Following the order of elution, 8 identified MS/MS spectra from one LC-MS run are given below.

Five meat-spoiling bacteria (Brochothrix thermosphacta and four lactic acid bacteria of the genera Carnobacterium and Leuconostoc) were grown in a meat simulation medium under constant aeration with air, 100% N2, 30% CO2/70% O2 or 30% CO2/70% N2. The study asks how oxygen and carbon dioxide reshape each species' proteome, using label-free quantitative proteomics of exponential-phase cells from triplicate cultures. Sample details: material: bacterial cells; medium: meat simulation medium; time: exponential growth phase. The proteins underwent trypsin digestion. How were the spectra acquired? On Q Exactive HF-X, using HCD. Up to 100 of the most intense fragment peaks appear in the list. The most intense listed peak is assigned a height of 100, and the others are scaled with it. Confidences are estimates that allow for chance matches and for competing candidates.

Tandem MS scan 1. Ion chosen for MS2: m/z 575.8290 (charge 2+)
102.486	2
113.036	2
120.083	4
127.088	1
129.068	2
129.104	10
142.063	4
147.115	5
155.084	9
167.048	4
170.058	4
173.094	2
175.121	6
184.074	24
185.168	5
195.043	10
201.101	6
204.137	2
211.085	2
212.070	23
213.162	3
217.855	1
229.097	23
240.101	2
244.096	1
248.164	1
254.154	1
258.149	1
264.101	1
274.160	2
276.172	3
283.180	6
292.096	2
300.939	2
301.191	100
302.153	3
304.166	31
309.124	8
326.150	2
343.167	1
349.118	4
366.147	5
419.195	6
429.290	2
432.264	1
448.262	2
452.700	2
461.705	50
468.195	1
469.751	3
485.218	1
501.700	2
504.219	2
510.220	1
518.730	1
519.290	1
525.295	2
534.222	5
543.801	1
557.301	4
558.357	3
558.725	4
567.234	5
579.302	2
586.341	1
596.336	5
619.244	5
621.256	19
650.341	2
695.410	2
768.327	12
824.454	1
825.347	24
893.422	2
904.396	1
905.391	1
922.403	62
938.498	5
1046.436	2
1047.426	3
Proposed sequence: IVNEVAHVNR, 0.90
Protein's organism: Brochothrix thermosphacta
Neutral mass: 1149.643 Da
Residues the ladder does not order: H7-N9
Matched peaks: y1+ = 175.121 | a2+ = 185.168 | b2+ = 213.162 | y8++ = 469.751 | y9++ = 519.290 | y4+ = 525.295 | y5-NH3+ = 579.302 | y5+ = 596.336 | y6+ = 695.410 | y7+ = 824.454 | y8+ = 938.498
Probable co-eluting peptide: NNPGFSDDER [z=2] - b2+ = 229.097 | y2+ = 304.166 | b3+ = 326.150 | y3+ = 419.195 | y4+ = 534.222 | y5+ = 621.256 | y6+ = 768.327 | y7+ = 825.347 | y8+ = 922.403

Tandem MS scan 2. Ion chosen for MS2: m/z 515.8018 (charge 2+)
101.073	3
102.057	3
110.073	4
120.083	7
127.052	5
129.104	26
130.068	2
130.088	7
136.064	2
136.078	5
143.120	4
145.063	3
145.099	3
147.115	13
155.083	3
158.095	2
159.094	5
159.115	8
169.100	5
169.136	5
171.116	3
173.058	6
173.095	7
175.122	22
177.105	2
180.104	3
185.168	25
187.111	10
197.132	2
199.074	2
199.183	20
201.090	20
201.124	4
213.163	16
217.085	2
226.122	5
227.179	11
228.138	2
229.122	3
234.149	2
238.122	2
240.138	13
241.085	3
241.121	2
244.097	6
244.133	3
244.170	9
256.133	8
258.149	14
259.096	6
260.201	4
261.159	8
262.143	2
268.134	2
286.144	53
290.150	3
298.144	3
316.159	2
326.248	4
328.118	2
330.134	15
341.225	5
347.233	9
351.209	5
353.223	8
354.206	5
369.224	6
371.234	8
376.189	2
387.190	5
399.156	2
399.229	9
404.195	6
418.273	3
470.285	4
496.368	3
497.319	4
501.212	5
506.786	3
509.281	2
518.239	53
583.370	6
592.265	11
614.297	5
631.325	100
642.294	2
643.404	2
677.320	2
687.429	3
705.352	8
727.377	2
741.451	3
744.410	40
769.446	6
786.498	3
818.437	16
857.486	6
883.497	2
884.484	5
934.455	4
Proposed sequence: VILISEDNK, 0.90
Protein's organism: Brochothrix thermosphacta
Neutral mass: 1029.589 Da
Residues the ladder does not order: V1-I2, S5-E6
Matched peaks: immonium E = 102.057 | y1-H2O+ = 129.104 | y1-NH3+ = 130.088 | y1+ = 147.115 | a2+ = 185.168 | b2+ = 213.163 | y2-NH3+ = 244.133 | y2+ = 261.159 | b3+ = 326.248 | y3+ = 376.189 | y5+ = 592.265 | y6+ = 705.352 | y7+ = 818.437 | b8+ = 884.484
Probable co-eluting peptide: GDLLLNNDR [z=2] - b2+ = 173.058 | y1+ = 175.122 | b3+ = 286.144 | y2+ = 290.150 | b4+ = 399.229 | y3+ = 404.195 | y4+ = 518.239 | y5+ = 631.325 | y6+ = 744.410

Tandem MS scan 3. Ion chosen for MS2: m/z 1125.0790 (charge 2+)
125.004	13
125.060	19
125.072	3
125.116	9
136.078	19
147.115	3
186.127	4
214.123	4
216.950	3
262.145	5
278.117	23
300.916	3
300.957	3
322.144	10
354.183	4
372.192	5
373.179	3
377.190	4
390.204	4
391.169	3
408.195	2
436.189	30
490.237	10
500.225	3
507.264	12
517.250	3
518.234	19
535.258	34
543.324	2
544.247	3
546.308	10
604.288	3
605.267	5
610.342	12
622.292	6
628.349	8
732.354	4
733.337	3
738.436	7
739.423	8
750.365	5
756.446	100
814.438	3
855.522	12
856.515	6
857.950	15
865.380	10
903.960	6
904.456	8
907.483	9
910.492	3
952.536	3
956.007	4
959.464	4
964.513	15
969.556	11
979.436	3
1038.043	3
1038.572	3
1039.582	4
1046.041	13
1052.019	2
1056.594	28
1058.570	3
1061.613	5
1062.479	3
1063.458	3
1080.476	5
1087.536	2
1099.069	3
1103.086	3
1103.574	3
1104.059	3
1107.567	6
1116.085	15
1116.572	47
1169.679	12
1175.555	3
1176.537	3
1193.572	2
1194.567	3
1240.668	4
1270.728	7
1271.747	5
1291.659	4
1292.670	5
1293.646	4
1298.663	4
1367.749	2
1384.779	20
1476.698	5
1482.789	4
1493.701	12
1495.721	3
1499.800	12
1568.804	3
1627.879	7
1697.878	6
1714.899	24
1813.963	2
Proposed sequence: SAYNVSQDNTLSNVPLRQDK, 0.99
Neutral mass: 2248.143 Da
Residues the ladder does not order: S1-A2, P15-L16
Matched peaks: immonium Y = 136.078 | y1+ = 147.115 | NV-CO internal = 186.127 | NV internal = 214.123 | y2+ = 262.145 | YN internal = 278.117 | b3+ = 322.144 | y3-H2O+ = 372.192 | y3-NH3+ = 373.179 | y3+ = 390.204 | a4+ = 408.195 | b4+ = 436.189 | a5+ = 507.264 | b5-H2O+ = 517.250 | b5-NH3+ = 518.234 | b5+ = 535.258 | y4+ = 546.308 | b6-NH3+ = 605.267 | PLRQD internal = 610.342 | b6+ = 622.292 | y6-H2O+ = 738.436 | y6-NH3+ = 739.423 | y6+ = 756.446 | y14++ = 814.438 | y7+ = 855.522 | y15++ = 857.950 | b8+ = 865.380 | y16++ = 907.483 | y8-NH3+ = 952.536 | y17++ = 964.513 | y8+ = 969.556 | y18++ = 1046.041 | b19++ = 1052.019 | y9+ = 1056.594 | b10+ = 1080.476 | precursor-NH3++ = 1116.572 | y10+ = 1169.679 | b11-H2O+ = 1175.555 | b11-NH3+ = 1176.537 | y11+ = 1270.728 | y12-NH3+ = 1367.749 | y12+ = 1384.779 | b14+ = 1493.701 | y13+ = 1499.800 | y15-NH3+ = 1697.878 | y15+ = 1714.899 | y16+ = 1813.963

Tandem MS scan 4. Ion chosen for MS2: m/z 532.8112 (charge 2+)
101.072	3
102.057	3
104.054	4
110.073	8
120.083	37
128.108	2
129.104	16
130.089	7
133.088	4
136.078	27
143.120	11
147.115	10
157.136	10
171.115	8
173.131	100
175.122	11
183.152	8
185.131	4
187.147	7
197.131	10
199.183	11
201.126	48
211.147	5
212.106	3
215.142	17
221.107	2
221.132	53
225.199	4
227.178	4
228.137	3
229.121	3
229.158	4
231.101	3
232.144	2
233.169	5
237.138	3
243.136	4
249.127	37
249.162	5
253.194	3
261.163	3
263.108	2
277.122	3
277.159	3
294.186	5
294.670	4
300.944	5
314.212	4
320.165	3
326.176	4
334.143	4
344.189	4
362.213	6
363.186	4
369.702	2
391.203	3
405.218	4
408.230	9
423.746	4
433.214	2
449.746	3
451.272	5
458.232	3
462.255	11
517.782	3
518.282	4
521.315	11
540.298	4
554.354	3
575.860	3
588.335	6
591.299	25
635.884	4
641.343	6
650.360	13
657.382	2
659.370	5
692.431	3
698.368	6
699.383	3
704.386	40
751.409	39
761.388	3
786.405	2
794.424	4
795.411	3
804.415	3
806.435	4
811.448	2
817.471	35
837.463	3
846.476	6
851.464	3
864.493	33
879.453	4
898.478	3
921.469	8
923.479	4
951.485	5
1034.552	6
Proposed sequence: SLLTELNFK, 0.99
Neutral mass: 1063.608 Da
Residues the ladder does not order: S1-L2
Matched peaks: immonium E = 102.057 | immonium F = 120.083 | y1-H2O+ = 129.104 | y1-NH3+ = 130.089 | y1+ = 147.115 | a2+ = 173.131 | b2+ = 201.126 | y4++ = 261.163 | y2-NH3+ = 277.159 | y2+ = 294.186 | b3+ = 314.212 | y3-NH3+ = 391.203 | y3+ = 408.230 | y7-H2O++ = 423.746 | TELN internal = 458.232 | y4+ = 521.315 | y5+ = 650.360 | y6+ = 751.409 | y7+ = 864.493
Probable co-eluting peptide: ELTTRPNAPILDFAHYLR [z=4] - y1+ = 175.122 | b2+ = 243.136 | b3+ = 344.189 | y3+ = 451.272 | y4+ = 588.335 | y5+ = 659.370 | y7+ = 921.469 | y8+ = 1034.552

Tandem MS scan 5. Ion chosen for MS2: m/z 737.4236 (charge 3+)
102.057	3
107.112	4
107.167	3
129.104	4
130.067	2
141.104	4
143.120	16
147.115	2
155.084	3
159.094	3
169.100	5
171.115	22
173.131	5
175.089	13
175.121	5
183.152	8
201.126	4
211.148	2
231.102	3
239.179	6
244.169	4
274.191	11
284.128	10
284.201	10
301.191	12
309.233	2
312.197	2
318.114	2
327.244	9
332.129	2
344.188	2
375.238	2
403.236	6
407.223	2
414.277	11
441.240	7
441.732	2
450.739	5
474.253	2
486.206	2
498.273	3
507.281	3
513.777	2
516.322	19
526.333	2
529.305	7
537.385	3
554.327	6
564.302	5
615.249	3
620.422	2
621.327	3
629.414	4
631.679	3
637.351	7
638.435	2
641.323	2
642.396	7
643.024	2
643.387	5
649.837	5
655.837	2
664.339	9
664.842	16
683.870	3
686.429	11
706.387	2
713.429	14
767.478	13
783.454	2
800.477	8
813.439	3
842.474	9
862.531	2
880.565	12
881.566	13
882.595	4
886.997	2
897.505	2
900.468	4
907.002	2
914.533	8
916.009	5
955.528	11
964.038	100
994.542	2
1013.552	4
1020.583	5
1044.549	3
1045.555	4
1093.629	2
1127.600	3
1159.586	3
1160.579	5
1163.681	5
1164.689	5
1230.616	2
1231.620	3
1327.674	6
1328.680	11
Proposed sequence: GLLPGYRPELSLNNGIIEVR, 0.90
Neutral mass: 2209.249 Da
Residues the ladder does not order: G1-L2, P4-G5, Y6-N13, G15-I16
Matched peaks: immonium E = 102.057 | a2+ = 143.120 | b2+ = 171.115 | y1+ = 175.121 | y2+ = 274.191 | b3+ = 284.201 | y3+ = 403.236 | PGYR internal = 474.253 | y4+ = 516.322 | y17+++ = 643.024 | y6+ = 686.429 | y7-NH3+ = 783.454 | y7+ = 800.477 | y15++ = 886.997 | y16-NH3++ = 907.002 | y17-NH3++ = 955.528 | y17++ = 964.038 | y18++ = 1020.583

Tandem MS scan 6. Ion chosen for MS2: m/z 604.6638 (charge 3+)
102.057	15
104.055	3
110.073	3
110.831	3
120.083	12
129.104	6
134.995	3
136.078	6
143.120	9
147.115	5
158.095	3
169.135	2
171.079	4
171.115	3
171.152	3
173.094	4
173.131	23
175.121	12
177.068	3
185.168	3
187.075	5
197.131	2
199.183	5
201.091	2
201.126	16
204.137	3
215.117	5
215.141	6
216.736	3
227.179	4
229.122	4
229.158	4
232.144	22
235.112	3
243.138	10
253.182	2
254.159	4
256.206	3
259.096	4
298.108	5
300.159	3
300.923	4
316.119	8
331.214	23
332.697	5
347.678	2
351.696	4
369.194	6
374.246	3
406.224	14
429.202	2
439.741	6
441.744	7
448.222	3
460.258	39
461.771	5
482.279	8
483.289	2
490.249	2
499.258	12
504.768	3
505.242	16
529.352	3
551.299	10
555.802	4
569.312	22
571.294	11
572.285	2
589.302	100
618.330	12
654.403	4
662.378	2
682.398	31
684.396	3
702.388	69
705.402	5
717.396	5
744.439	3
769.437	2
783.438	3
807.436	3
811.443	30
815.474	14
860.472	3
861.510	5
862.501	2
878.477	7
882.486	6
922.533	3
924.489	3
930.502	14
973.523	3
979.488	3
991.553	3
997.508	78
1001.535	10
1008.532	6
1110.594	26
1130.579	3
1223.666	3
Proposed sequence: RPDISIEADLLEEVGR, 0.99
Protein's organism: Brochothrix thermosphacta
Neutral mass: 1810.970 Da
Residues the ladder does not order: R1-D3
Matched peaks: immonium E = 102.057 | y1-NH3+ = 158.095 | EA-CO internal = 173.094 | IS-CO internal = 173.131 | y1+ = 175.121 | AD internal = 187.075 | LL-CO internal = 199.183 | EA internal = 201.091 | IS internal = 201.126 | y2-NH3+ = 215.117 | IE-CO internal = 215.141 | LL internal = 227.179 | DI internal = 229.122 | y2+ = 232.144 | IE internal = 243.138 | EE internal = 259.096 | EAD-H2O internal = 298.108 | ADL internal = 300.159 | EAD internal = 316.119 | y3+ = 331.214 | b6-H2O++ = 332.697 | y6++ = 351.696 | b3+ = 369.194 | b7++ = 406.224 | IEAD internal = 429.202 | b8++ = 441.744 | y4+ = 460.258 | b4+ = 482.279 | b9-H2O++ = 490.249 | b9++ = 499.258 | b5-H2O+ = 551.299 | b10++ = 555.802 | b5+ = 569.312 | y5-H2O+ = 571.294 | y5+ = 589.302 | a6+ = 654.403 | b6+ = 682.398 | y6+ = 702.388 | b7+ = 811.443 | y7+ = 815.474 | b8+ = 882.486 | y8+ = 930.502 | b9+ = 997.508 | y9+ = 1001.535 | b10+ = 1110.594 | y10+ = 1130.579

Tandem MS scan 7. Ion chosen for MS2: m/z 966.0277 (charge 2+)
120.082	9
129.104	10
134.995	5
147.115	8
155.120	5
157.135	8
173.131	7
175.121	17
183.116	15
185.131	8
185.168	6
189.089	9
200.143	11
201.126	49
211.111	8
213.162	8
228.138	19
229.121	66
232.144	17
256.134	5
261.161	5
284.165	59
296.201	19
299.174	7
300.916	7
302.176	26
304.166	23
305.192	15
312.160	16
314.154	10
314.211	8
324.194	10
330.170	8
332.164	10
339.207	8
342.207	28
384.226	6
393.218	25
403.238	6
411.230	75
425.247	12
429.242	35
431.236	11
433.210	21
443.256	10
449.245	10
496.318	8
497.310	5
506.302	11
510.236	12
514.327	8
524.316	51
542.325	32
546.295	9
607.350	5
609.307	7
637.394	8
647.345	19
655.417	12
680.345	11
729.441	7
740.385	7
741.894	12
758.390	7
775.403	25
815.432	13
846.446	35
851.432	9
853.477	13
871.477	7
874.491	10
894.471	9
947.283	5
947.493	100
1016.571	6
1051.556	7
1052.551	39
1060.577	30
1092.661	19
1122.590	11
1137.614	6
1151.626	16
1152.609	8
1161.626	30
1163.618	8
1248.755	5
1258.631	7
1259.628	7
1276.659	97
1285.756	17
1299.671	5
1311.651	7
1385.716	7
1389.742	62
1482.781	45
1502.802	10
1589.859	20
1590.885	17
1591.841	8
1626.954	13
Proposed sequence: EVISLIDTITAQTIEER, 0.90
Protein's organism: Brochothrix thermosphacta
Neutral mass: 1930.041 Da
Residues the ladder does not order: E1-V2
Matched peaks: y1+ = 175.121 | VI-CO internal = 185.168 | a2+ = 201.126 | b2-H2O+ = 211.111 | VI internal = 213.162 | b2+ = 229.121 | y2+ = 304.166 | IDT-H2O internal = 312.160 | a3+ = 314.211 | b3-H2O+ = 324.194 | IDT internal = 330.170 | b3+ = 342.207 | b4-H2O+ = 411.230 | b4+ = 429.242 | y3+ = 433.210 | LIDT internal = 443.256 | a5+ = 514.327 | b5-H2O+ = 524.316 | b5+ = 542.325 | y4+ = 546.295 | y5+ = 647.345 | b6+ = 655.417 | y6+ = 775.403 | y7+ = 846.446 | b8-H2O+ = 853.477 | y8+ = 947.493 | y9+ = 1060.577 | y10+ = 1161.626 | y11-NH3+ = 1259.628 | y11+ = 1276.659 | y12+ = 1389.742 | y14+ = 1589.859
Probable co-eluting peptide: STIFPSFVGTTIAVYDGR [z=2] - b2+ = 189.089 | y2+ = 232.144 | b3+ = 302.176 | b4+ = 449.245 | y4+ = 510.236 | y5+ = 609.307 | y6+ = 680.345 | y10+ = 1052.551 | y11+ = 1151.626 | y14+ = 1482.781

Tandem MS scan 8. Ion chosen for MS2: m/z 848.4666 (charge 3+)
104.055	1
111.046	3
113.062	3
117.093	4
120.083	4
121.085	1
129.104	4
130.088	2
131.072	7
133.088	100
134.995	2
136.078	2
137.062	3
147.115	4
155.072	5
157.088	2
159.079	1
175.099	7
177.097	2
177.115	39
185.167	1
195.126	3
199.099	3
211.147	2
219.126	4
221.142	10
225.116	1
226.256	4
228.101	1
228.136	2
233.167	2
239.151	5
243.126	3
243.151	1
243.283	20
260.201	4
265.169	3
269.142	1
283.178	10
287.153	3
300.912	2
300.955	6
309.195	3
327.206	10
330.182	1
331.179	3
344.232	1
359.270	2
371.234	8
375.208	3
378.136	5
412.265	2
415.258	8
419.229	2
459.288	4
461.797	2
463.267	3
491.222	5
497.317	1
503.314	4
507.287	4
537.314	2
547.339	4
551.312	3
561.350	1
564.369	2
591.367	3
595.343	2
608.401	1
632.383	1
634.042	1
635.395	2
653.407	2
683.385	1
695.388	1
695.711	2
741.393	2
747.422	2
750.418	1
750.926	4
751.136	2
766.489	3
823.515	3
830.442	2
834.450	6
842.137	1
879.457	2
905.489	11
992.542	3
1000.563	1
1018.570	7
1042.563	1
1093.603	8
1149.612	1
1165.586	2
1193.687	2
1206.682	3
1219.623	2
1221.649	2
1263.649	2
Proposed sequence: NKSPLLIGVAAESNMLASDAMAVIK, 0.99
Protein's organism: Brochothrix thermosphacta
Neutral mass: 2542.378 Da
Residues the ladder does not order: N1-K2, P4-L6, A11-E12, M21-A22
Matched peaks: immonium M = 104.055 | y1-H2O+ = 129.104 | y1-NH3+ = 130.088 | y1+ = 147.115 | b2+ = 243.151 | y2+ = 260.201 | b6++ = 327.206 | b3+ = 330.182 | y3+ = 359.270 | b8++ = 412.265 | b9++ = 461.797 | b10++ = 497.317 | y5+ = 561.350 | y6+ = 632.383 | b6-H2O+ = 635.395 | b6+ = 653.407 | y7+ = 747.422 | b7+ = 766.489 | b8+ = 823.515 | y8+ = 834.450 | y9+ = 905.489 | y10-H2O+ = 1000.563 | y10+ = 1018.570 | y11+ = 1149.612 | b12+ = 1193.687 | y24-NH3++ = 1206.682 | y12+ = 1263.649